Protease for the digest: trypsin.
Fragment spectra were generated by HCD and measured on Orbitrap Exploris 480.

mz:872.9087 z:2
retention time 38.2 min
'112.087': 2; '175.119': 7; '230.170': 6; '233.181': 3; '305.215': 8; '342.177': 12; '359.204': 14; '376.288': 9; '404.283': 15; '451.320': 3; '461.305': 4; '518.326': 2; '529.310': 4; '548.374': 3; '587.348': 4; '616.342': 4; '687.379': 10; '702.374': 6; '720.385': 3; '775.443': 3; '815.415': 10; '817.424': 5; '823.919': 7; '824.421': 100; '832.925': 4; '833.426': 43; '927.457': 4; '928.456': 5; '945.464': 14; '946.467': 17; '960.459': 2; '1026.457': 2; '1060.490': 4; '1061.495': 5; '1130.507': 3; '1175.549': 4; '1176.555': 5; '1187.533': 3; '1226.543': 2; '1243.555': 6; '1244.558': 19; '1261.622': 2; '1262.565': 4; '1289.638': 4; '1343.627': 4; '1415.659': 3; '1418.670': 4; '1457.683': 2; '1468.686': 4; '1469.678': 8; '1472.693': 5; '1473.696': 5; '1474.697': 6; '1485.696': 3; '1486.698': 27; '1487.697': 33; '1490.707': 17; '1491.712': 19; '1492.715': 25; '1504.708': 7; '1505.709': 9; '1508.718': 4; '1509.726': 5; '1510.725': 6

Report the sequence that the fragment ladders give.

Precursor (2+) at m/z 872.9087: neutral mass 1743.803 Da.

y series | from C-terminus | start H2O + H+ (19.018):
y1 175.119: +156.101 = R
y3 359.204: +184.085 = a gap consistent with P + S
y5 529.310: +170.106 = a gap consistent with A + V, or G + L/I
y6 616.342: +87.032 = S
y7 687.379: +71.037 = A
y9 945.464: +258.085 = maybe E + E
y10 1060.490: +115.026 = D
Remaining mass between the last y ion and MH+: 684.32 = a stretch that the mass alone does not identify

The b series is read from the N-terminus and starts from a proton (1.007):
b1 404.283: +403.276 = V with the terminal +304.21
b2 461.305: +57.022 = G
b3 518.326: +57.021 = G

The complement of y 1060.490 lies 167.00 from b 518.326: S(+79.97)

The steps fix [TMTpro]-VGGS[Phospho]D[gap 258.085]AS[gap 170.106][gap 184.085]R, where a mass stands for residues that they leave open.

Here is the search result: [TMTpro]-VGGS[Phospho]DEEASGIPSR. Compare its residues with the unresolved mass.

EE weighs 258.085, for the gap of 258.085.
GI weighs 170.106, for the gap of 170.106.
PS weighs 184.085, for the gap of 184.085.
Its calculated mass is 1743.800 Da, and the precursor gives 1743.803.

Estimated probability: 99%
Fragment ions: 946.47 y9 isotope, 404.28 b1, 359.20 y3, 945.46 y9, 342.18 y3-NH3, 687.38 y7, 376.29 a1, 305.22 intact tag, 823.92 prec-H3PO4++, 175.12 y1, 1243.56 y13-H3PO4, 702.37 b5-H3PO4, 1176.56 b10-H3PO4 isotope, 1061.50 y10 isotope, 529.31 y5, 927.46 y9-H2O, 616.34 y6, 1060.49 y10, 461.31 b2, 1175.55 b10-H3PO4, 587.35 b4-H3PO4, 518.33 b3, 112.09 immonium R-NH3, 960.46 b7-H3PO4